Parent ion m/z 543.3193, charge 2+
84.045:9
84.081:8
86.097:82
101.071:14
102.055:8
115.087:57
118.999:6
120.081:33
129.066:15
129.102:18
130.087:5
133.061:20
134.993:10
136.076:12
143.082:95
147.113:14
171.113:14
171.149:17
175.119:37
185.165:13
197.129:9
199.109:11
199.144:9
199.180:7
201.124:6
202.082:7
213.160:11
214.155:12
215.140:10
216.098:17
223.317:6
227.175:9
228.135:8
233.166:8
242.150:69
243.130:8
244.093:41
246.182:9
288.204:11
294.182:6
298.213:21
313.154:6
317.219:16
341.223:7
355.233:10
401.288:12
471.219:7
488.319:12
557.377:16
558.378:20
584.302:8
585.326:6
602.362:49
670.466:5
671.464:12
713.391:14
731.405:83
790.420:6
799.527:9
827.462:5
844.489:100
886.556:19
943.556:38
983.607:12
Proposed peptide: [+43.0058]-VVLENSIIR
P(correct): 0.90
Theoretical neutral mass: 1084.6241 Da
Bonds covered: 8 of 8
Protein match: Coatomer subunit gamma (SEC21, P32074)
Position in protein: 499-507
Order not shown by the fragments: none
Peaks accounted for:
  844.49 y7
  143.08 b1
  731.41 y6
  86.10 Imm-L/I
  242.15 b2
  115.09 a1
  602.36 y5
  244.09 internal-EN
  943.56 y8
  175.12 y1
  216.10 internal-EN-CO
  713.39 y6-H2O
  185.17 internal-VL-CO
  401.29 y3
  214.16 a2
  488.32 y4
  288.20 y2
  213.16 internal-VL
  355.23 b3
  227.18 internal-II
  84.05 Imm-E-H2O
  102.06 Imm-E
  199.18 internal-II-CO
  202.08 internal-NS
  201.12 internal-SI
  827.46 y7-NH3

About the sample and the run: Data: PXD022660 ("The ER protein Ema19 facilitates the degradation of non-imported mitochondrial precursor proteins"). Species in the dataset: Chlamydomonas reinhardtii and Saccharomyces cerevisiae. Sample conditions: material: cell lysate; medium: full medium with 2% glucose; extract: GFP-Trap co-immunoprecipitation, on-bead tryptic digest. Enzymatic digestion was performed using trypsin. The measurements were made on Q Exactive HF. Processing: isotope clusters collapsed and converted to charge 1; other peaks left as measured.